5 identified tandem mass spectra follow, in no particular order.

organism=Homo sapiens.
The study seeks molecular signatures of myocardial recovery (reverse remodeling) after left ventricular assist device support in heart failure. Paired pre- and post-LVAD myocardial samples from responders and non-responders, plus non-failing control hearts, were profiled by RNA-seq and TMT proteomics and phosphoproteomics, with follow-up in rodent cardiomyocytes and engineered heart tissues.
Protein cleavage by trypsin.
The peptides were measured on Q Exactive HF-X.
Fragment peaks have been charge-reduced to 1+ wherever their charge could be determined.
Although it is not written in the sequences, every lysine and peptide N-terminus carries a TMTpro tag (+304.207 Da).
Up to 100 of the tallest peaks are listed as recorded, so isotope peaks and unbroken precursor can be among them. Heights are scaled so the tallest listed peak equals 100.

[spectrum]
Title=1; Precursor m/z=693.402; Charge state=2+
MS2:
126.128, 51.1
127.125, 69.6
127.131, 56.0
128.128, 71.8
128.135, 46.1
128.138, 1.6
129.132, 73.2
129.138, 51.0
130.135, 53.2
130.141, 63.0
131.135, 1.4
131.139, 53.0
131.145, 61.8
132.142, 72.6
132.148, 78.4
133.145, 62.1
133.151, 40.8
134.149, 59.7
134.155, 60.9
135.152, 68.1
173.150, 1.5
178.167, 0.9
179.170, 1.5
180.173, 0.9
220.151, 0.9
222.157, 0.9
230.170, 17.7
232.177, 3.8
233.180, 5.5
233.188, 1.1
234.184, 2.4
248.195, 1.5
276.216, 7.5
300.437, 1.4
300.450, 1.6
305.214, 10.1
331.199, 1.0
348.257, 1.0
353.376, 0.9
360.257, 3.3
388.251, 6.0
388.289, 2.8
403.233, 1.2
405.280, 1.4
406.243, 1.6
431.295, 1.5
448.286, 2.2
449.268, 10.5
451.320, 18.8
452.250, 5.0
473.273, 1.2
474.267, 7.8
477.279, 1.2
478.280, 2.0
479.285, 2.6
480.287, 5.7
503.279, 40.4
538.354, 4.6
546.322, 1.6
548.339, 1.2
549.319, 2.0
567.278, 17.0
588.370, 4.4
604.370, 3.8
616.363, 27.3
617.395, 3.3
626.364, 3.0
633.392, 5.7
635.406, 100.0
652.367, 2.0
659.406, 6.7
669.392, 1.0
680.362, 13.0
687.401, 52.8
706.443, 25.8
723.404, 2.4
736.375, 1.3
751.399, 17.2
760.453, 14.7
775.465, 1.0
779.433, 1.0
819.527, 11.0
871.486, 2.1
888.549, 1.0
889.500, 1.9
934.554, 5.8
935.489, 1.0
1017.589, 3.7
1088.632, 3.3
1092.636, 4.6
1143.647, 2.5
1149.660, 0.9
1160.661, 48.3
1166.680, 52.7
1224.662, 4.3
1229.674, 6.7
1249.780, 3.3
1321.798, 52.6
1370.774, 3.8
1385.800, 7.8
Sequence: M(ox)DLAPSK
Match probability: 0.99
Share of listed intensity explained: 81% | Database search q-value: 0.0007 | Residues the ladder does not order: none
Labelled peaks:
y1: 451.320
y2: 538.354
y3: 635.406
y4: 706.443
y5: 819.527
y6: 934.554
b1: 452.250
b2: 567.278
b3: 680.362
b4: 751.399
b6: 935.489
y3-H2O: 617.395
b2-CH4SO: 503.279
b3-CH4SO: 616.363
b4-CH4SO: 687.401
b6-CH4SO: 871.486
a3: 652.367
a4: 723.404
p: 1385.800
cleaved tag: 305.214
tag reporter: 126.128
tag reporter: 127.125
tag reporter: 127.131
tag reporter: 128.128
tag reporter: 128.135
tag reporter: 128.138
tag reporter: 129.132
tag reporter: 129.138
tag reporter: 130.135
tag reporter: 130.141
tag reporter: 131.135
tag reporter: 131.139
tag reporter: 131.145
tag reporter: 132.142
tag reporter: 132.148
tag reporter: 133.145
tag reporter: 133.151
tag reporter: 134.149
tag reporter: 134.155
tag reporter: 135.152

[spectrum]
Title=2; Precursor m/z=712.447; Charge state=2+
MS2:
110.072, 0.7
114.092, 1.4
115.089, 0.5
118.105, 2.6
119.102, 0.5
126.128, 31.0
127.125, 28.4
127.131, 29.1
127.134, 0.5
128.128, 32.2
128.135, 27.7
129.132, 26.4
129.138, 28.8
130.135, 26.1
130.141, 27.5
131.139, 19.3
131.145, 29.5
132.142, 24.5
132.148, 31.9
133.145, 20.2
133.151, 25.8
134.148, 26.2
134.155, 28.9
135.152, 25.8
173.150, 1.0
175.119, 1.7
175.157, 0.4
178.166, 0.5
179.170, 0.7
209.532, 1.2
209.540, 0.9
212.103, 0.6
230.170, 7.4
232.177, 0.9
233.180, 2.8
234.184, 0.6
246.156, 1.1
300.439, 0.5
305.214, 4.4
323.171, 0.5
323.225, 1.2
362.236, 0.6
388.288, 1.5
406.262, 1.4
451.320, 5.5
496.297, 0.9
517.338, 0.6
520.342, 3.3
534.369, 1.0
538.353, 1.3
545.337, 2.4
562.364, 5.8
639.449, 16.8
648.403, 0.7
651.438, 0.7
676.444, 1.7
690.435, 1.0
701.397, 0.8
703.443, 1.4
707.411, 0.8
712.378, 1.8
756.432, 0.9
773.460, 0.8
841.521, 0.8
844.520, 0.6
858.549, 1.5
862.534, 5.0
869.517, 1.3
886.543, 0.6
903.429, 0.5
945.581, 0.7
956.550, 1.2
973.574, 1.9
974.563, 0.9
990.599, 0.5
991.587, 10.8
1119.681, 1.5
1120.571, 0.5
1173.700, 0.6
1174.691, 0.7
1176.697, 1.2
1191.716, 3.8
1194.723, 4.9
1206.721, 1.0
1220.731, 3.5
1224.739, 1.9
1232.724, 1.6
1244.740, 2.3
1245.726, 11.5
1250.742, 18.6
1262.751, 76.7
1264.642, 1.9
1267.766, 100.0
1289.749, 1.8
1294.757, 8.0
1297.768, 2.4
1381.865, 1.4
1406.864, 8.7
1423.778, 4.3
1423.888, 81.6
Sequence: TRPNLSK
Match probability: 0.90
Share of listed intensity explained: 65% | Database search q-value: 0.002 | Residues the ladder does not order: P3-N4
Labelled peaks:
y1: 451.320
y2: 538.353
y3: 651.438
y5: 862.534
b1: 406.262
b2: 562.364
b4: 773.460
b5: 886.543
b6: 973.574
y2-H2O: 520.342
y5-H2O: 844.520
b2-NH3: 545.337
b4-NH3: 756.432
b5-NH3: 869.517
b6-NH3: 956.550
a2: 534.369
a5: 858.549
a6: 945.581
p-H2O^2+: 703.443
p: 1423.888
cleaved tag: 305.214
tag reporter: 126.128
tag reporter: 127.125
tag reporter: 127.131
tag reporter: 127.134
tag reporter: 128.128
tag reporter: 128.135
tag reporter: 129.132
tag reporter: 129.138
tag reporter: 130.135
tag reporter: 130.141
tag reporter: 131.139
tag reporter: 131.145
tag reporter: 132.142
tag reporter: 132.148
tag reporter: 133.145
tag reporter: 133.151
tag reporter: 134.148
tag reporter: 134.155
tag reporter: 135.152

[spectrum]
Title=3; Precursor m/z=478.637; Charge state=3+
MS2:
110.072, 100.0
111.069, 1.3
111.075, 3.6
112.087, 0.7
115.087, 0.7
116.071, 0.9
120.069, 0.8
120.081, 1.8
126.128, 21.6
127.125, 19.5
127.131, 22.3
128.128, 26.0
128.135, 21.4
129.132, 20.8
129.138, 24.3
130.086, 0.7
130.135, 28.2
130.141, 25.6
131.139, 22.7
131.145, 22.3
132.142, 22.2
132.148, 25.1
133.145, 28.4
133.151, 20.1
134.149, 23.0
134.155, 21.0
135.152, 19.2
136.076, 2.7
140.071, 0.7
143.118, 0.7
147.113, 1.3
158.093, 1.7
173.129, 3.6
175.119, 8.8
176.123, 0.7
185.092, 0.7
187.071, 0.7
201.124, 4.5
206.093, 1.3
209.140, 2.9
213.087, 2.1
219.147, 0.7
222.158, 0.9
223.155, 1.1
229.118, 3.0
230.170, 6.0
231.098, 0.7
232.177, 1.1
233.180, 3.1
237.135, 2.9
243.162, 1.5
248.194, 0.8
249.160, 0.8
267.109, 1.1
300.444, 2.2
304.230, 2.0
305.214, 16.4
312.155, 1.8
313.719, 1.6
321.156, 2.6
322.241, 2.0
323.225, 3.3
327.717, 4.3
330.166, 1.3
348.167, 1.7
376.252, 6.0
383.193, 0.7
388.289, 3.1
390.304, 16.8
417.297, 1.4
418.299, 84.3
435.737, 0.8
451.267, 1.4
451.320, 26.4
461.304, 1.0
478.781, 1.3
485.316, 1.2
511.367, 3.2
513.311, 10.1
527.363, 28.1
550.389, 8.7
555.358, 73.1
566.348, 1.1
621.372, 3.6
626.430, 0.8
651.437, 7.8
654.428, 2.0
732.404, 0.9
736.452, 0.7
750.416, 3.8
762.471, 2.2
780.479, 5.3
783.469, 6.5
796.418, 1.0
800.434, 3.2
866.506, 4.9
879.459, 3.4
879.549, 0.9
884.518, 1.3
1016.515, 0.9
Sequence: LHVETVK
Match probability: 0.99
Share of listed intensity explained: 89% | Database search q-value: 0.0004 | Residues the ladder does not order: none
Labelled peaks:
y1: 451.320
y2: 550.389
y3: 651.437
y4: 780.479
y5: 879.549
b1: 418.299
b2: 555.358
b3: 654.428
b3^2+: 327.717
b4: 783.469
b5: 884.518
y4-H2O: 762.471
b5-H2O: 866.506
a1: 390.304
a2: 527.363
a3: 626.430
int. TV-CO: 173.129
int. TV: 201.124
int. HV-CO: 209.140
int. ET-H2O: 213.087
int. VE: 229.118
int. ET: 231.098
int. HV: 237.135
int. VET-H2O: 312.155
int. VET: 330.166
imm H: 110.072
cleaved tag: 305.214
tag reporter: 126.128
tag reporter: 127.125
tag reporter: 127.131
tag reporter: 128.128
tag reporter: 128.135
tag reporter: 129.132
tag reporter: 129.138
tag reporter: 130.135
tag reporter: 130.141
tag reporter: 131.139
tag reporter: 131.145
tag reporter: 132.142
tag reporter: 132.148
tag reporter: 133.145
tag reporter: 133.151
tag reporter: 134.149
tag reporter: 134.155
tag reporter: 135.152
imm H isotope: 111.075

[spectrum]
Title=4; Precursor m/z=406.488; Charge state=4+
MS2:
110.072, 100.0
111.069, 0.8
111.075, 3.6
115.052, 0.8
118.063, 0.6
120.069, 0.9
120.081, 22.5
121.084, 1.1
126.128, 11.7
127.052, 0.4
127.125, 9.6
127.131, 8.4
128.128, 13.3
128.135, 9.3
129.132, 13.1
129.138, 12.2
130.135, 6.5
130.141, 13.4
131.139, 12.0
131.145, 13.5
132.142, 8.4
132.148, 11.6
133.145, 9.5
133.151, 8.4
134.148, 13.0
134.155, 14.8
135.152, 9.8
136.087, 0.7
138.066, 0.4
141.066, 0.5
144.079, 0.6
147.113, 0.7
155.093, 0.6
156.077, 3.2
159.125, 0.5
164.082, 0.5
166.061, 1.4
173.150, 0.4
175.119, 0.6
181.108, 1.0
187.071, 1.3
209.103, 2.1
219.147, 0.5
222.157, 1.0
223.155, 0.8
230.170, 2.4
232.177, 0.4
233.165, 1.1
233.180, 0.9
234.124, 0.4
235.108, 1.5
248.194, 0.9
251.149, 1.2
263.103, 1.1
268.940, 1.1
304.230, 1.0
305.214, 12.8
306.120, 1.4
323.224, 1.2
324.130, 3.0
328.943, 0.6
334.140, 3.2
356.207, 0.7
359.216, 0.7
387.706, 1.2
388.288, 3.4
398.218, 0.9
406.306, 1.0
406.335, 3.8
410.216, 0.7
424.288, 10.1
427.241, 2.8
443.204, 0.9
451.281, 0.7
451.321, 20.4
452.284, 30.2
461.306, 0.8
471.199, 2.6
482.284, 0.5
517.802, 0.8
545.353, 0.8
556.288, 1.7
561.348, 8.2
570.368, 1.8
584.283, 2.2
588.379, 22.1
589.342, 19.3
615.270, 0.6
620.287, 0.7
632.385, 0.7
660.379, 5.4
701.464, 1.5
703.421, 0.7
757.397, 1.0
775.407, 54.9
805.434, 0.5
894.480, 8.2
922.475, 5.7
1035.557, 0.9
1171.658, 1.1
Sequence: FHADFIHK
Match probability: 0.99
Share of listed intensity explained: 92% | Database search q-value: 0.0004 | Residues the ladder does not order: none
Labelled peaks:
y1: 451.321
y2: 588.379
y3: 701.464
y5^2+: 482.284
y6^2+: 517.802
y7: 1171.658
b1: 452.284
b2: 589.342
b3: 660.379
b4: 775.407
b5: 922.475
b6: 1035.557
y2-H2O: 570.368
b4-H2O: 757.397
a1: 424.288
a2: 561.348
a3: 632.385
a5: 894.480
int. HA-CO: 181.108
int. AD: 187.071
int. HA: 209.103
int. IH-CO: 223.155
int. DF-CO: 235.108
int. IH: 251.149
int. DF: 263.103
int. HAD: 324.130
int. ADF: 334.140
int. FIH: 398.218
int. HADF: 471.199
imm H: 110.072
imm F: 120.081
cleaved tag: 305.214
tag reporter: 126.128
tag reporter: 127.125
tag reporter: 127.131
tag reporter: 128.128
tag reporter: 128.135
tag reporter: 129.132
tag reporter: 129.138
tag reporter: 130.135
tag reporter: 130.141
tag reporter: 131.139
tag reporter: 131.145
tag reporter: 132.142
tag reporter: 132.148
tag reporter: 133.145
tag reporter: 133.151
tag reporter: 134.148
tag reporter: 134.155
tag reporter: 135.152
imm H isotope: 111.075
imm F isotope: 121.084

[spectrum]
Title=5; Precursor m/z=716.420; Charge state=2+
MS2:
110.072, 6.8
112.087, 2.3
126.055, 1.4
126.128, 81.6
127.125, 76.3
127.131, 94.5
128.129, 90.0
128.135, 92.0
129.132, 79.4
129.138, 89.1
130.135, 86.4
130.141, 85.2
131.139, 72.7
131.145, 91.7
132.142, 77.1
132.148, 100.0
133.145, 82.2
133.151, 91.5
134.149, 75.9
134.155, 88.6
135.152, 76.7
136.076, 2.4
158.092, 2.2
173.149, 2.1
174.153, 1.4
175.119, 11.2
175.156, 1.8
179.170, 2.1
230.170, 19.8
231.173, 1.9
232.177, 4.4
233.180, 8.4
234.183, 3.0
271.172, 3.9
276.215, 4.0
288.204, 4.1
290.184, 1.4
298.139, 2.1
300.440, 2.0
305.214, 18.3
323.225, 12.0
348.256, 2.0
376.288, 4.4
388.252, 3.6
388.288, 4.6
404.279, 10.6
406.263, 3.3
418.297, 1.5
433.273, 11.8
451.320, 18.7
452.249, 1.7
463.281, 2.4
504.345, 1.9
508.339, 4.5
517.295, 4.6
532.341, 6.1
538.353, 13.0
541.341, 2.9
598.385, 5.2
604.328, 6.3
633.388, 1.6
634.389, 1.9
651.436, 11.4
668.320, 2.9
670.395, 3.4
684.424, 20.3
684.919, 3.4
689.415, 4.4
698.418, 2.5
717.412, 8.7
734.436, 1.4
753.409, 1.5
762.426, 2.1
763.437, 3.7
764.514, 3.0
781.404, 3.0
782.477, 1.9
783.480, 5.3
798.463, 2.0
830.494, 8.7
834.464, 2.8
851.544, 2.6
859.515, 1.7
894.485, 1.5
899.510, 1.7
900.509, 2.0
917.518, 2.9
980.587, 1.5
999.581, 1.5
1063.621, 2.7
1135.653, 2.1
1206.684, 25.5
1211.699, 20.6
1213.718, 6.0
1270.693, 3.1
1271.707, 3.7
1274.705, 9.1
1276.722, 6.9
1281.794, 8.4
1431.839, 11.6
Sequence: M(ox)ESILSK
Match probability: 0.90
Share of listed intensity explained: 85% | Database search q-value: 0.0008 | Residues the ladder does not order: none
Labelled peaks:
y1: 451.320
y2: 538.353
y3: 651.436
y4: 764.514
y5: 851.544
y6: 980.587
b1: 452.249
b3: 668.320
b4: 781.404
b5: 894.485
b2-CH4SO: 517.295
b3-CH4SO: 604.328
b4-CH4SO: 717.412
b5-CH4SO: 830.494
b6-CH4SO: 917.518
a4: 753.409
p-CH4SO^2+: 684.424
p: 1431.839
cleaved tag: 305.214
tag reporter: 126.128
tag reporter: 127.125
tag reporter: 127.131
tag reporter: 128.129
tag reporter: 128.135
tag reporter: 129.132
tag reporter: 129.138
tag reporter: 130.135
tag reporter: 130.141
tag reporter: 131.139
tag reporter: 131.145
tag reporter: 132.142
tag reporter: 132.148
tag reporter: 133.145
tag reporter: 133.151
tag reporter: 134.149
tag reporter: 134.155
tag reporter: 135.152